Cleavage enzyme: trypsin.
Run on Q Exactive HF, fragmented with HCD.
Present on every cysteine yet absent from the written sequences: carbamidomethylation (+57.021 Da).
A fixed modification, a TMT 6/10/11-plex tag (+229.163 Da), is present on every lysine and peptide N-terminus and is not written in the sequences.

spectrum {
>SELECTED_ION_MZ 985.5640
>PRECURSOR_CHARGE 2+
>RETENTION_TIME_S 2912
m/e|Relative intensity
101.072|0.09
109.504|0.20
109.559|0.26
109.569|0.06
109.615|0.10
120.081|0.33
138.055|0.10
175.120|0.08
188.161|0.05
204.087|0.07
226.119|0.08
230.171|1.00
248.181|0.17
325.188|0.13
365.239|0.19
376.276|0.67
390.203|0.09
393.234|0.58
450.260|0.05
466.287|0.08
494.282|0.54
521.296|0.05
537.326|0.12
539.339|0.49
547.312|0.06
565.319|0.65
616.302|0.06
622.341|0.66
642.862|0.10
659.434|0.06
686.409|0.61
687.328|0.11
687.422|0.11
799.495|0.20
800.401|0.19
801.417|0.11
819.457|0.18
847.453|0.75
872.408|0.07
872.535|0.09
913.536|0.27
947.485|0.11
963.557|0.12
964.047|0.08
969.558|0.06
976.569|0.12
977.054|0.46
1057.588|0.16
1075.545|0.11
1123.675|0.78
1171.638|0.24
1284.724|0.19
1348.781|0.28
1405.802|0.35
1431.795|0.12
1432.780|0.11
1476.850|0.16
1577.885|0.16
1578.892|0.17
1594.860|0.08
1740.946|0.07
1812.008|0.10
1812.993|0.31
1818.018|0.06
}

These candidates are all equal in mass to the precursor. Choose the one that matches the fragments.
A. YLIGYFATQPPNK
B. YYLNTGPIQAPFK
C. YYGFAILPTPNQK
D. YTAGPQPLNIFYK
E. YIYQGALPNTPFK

Candidate D: YTAGPQPLNIFYK. A count of matched b and y ions gives 6 for A, 4 for B, 6 for C, 20 for D and 4 for E.

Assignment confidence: confident, 99%
Peak annotations:
230.171  cleaved tag
1123.675  y(7)
847.453  b(6)
376.276  y(1)
622.341  b(4)
565.319  b(3)
686.409  y(3)
393.234  b(1)
494.282  b(2)
539.339  y(2)
977.054  p-NH3++
1405.802  y(10)
120.081  Imm-F
1348.781  y(9)
913.536  y(5)
1171.638  b(9)
799.495  y(4)
1284.724  b(10)
365.239  a(1)
819.457  a(6)
1578.892  y(12) iso1
1057.588  b(8)
1476.850  y(11)
1577.885  y(12)
325.188  internal PLN
537.326  a(3)
976.569  p-H2O++
1431.795  b(11)
101.072  Imm-Q
226.119  internal PQ
1594.860  b(12)
466.287  a(2)
547.312  b(3)-H2O